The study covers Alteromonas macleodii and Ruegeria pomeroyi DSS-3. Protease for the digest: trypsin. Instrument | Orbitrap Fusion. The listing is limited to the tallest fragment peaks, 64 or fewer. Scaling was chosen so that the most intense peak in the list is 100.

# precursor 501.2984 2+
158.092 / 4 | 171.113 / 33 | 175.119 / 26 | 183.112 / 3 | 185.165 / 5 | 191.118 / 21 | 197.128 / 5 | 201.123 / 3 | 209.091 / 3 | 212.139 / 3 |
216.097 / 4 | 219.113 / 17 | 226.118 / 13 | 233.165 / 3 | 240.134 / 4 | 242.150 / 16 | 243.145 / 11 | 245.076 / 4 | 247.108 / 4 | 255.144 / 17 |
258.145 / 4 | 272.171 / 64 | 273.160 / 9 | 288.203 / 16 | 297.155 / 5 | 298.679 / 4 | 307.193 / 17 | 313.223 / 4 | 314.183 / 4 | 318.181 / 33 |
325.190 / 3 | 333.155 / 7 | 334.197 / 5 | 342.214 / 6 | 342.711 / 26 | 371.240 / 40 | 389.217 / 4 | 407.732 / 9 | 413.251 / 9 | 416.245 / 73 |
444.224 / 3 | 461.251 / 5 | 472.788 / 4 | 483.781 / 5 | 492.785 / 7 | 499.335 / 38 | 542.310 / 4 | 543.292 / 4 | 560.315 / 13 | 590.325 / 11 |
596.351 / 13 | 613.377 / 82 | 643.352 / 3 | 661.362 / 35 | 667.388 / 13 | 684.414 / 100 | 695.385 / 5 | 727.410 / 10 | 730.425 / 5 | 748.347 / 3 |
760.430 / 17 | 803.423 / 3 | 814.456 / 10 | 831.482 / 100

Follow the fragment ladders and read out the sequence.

The precursor m/z of 501.2984 at charge 2+ translates to a neutral mass of 1000.582 Da.

y ladder, read from the C-terminal end, beginning with water plus a proton (19.018):
y1 175.119: +156.101 = R
y2 272.171: +97.052 = P
y3 371.240: +99.069 = V
y4 499.335: +128.095 = K
y5 613.377: +114.042 = N
y6 684.414: +71.037 = A
y7 831.482: +147.068 = F
Gap from the last y ion to MH+: 170.11 = tentatively A + V, or G + L/I, order unknown

b series, N-terminal end first, starting from the mass of a proton (1.007):
b2 171.113: +170.106 = tentatively A + V, or G + L/I, order unknown
b3 318.181: +147.068 = F
b4 389.217: +71.036 = A
b 730.425: +341.208 = an open gap
From the final b ion to the whole peptide (MH+ minus water): 253.15 = tentatively P + R, order unknown

Result: [gap 170.106]FANKVPR, incomplete where a mass is shown.

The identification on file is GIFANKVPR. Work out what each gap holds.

Gap 170.106 -> GI (170.106)
Its calculated mass is 1000.582 Da, and the precursor gives 1000.582.

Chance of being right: 99%
Assigned peaks:
ion	m/z
y1-17	158.092
b2	171.113
y1	175.119
int. FA-28	191.118
int. VP	197.128
int. FA	219.113
int. NK	243.145
y2-17	255.144
y2	272.171
y5-17(2+)	298.679
y5(2+)	307.193
int. ANK	314.183
b3	318.181
int. FAN	333.155
y6-17(2+)	334.197
int. NKV	342.214
y6(2+)	342.711
y3	371.240
b4	389.217
y7-17(2+)	407.732
int. ANKV	413.251
y7(2+)	416.245
int. FANK	461.251
y8(2+)	472.788
precursor-17(2+)	492.785
y4	499.335
y5-17	596.351
y5	613.377
y6-17	667.388
y6	684.414
b7	730.425
y7-17	814.456
y7	831.482